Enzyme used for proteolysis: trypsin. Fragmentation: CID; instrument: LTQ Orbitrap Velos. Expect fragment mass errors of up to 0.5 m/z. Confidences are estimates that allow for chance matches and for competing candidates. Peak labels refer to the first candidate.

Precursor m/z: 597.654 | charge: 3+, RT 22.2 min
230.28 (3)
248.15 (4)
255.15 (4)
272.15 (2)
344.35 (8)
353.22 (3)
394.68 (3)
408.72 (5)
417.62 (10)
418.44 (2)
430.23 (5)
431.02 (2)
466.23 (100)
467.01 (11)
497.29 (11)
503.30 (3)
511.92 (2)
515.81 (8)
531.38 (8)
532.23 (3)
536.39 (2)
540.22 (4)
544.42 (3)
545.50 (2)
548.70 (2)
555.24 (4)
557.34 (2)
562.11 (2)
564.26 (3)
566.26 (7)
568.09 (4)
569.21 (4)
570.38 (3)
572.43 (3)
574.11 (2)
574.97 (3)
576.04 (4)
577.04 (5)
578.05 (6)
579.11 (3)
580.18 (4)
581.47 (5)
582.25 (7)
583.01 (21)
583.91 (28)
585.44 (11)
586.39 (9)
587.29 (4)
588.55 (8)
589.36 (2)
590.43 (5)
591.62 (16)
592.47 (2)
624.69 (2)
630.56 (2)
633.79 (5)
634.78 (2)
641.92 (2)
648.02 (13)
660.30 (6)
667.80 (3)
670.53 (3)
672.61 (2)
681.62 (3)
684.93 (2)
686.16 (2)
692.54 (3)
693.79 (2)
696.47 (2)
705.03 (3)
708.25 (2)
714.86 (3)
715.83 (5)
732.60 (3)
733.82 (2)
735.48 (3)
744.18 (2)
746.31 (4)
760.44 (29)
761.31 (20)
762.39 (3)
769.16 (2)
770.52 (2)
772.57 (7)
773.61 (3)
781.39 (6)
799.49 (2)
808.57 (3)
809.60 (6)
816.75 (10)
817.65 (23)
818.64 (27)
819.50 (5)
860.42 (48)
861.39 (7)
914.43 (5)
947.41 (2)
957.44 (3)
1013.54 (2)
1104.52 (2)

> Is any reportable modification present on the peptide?
Reportable modification: yes; a TMT 6/10/11-plex tag on the N-terminus.

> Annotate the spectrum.
m/z 466.23: b6^2
m/z 860.42: y7
m/z 760.44: b11^2
m/z 591.62: precursor-H2O^3
m/z 648.02: b9^2
m/z 497.29: y4
m/z 344.35: b4^2
m/z 531.38: b3
m/z 861.39: y7 M+1
m/z 660.30: y5
m/z 503.30: a3
m/z 532.23: b3 M+1
m/z 272.15: y2
m/z 1104.52: y9
m/z 799.49: b5-NH3

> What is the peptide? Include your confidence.
(tmt)-MGIREDVTYPQPR
Conf.: 99%
Next best: -

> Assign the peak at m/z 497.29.
m/z 497.29, ion y4, the last 4 residues (PQPR), charge 1+.